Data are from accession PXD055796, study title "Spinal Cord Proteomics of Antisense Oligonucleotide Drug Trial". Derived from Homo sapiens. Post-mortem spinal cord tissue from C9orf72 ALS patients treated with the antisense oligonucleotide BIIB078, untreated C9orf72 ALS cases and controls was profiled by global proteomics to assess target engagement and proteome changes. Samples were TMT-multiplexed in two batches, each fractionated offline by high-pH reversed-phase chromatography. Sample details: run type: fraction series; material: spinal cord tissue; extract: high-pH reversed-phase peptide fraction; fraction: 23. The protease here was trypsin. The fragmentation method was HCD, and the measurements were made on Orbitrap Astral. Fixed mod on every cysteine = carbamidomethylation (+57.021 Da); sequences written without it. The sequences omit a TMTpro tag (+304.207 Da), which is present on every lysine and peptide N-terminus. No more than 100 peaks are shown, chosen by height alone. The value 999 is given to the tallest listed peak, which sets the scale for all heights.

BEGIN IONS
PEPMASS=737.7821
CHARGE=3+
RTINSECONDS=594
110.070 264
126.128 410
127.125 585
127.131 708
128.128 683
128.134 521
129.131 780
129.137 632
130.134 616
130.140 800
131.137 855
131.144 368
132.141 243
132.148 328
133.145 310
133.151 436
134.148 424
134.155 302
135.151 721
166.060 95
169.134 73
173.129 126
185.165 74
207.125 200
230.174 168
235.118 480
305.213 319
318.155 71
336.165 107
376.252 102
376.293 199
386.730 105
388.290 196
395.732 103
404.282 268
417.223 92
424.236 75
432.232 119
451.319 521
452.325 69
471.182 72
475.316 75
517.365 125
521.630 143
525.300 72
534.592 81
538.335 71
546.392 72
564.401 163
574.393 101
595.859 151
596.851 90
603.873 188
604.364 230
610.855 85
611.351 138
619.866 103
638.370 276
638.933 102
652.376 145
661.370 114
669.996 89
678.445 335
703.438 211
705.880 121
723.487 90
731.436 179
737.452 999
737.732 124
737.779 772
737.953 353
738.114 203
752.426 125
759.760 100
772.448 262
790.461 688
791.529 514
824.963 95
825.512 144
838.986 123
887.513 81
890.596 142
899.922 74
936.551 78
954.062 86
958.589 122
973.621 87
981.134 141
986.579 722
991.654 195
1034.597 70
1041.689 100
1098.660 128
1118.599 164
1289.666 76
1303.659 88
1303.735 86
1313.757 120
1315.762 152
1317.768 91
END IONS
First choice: VLGESPVPHTVLNLK, 0.99
Modified residues: only the fixed ones; Monoisotopic mass: 2210.3284 Da; Precursor error: -1.8 ppm; From protein: Isoform 6 of Agrin (AGRN, O00468-6); Species: Homo sapiens; Order not shown by the fragments: E4-S5, P8-H9
Fragment ions: immonium H = 110.070; tag reporter = 126.128; tag reporter = 127.125; tag reporter = 127.131; tag reporter = 128.128; tag reporter = 128.134; tag reporter = 129.131; tag reporter = 129.137; tag reporter = 130.134; tag reporter = 130.140; tag reporter = 131.137; tag reporter = 131.144; tag reporter = 132.141; tag reporter = 132.148; tag reporter = 133.145; tag reporter = 133.151; tag reporter = 134.148; tag reporter = 134.155; tag reporter = 135.151; PH-CO internal = 207.125; PH internal = 235.118; whole tag = 305.213; PHT-H2O internal = 318.155; PHT internal = 336.165; b1 = 404.282; y1 = 451.319; y1 isotope = 452.325; b2 = 517.365; a3 = 546.392; y2 = 564.401; b3 = 574.393; b9 2+ = 610.855; b10 2+ = 661.370; y3 = 678.445; parent 3+ = 737.779; parent 3+ isotope = 738.114; b5-H2O = 772.448; b5 = 790.461; y4 = 791.529; y13-H2O 2+ = 838.986; b6 = 887.513; y5 = 890.596; a7 = 958.589; b7 = 986.579; y6 = 991.654; b10-H2O = 1303.735